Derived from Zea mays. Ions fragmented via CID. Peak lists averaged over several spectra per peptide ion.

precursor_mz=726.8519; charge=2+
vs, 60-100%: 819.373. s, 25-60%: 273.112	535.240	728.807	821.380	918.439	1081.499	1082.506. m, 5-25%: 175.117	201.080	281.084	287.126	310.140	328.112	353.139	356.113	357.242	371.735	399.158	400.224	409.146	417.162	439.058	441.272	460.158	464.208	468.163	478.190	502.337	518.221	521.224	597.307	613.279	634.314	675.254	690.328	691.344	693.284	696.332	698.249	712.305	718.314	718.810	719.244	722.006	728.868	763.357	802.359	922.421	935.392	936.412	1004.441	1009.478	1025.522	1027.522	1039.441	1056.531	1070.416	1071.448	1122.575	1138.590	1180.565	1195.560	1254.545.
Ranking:
* NSAVYVEGDIETR (firm)
Mods: none; Chemical formula: C61H97N17O24; Backbone bonds with an ion: 7 of 12; Stretches of unproven order: N1-A3, G8-D9, I10-T12
Peak identities: 175.117 y1 | 273.112 b3 | 518.221 b5-NH3 | 535.240 b5 | 634.314 b6 | 690.328 y6 | 718.314 parent-NH3++ | 763.357 b7 | 802.359 b8-H2O | 819.373 y7 | 918.439 y8 | 935.392 b9 | 1081.499 y9 | 1180.565 y10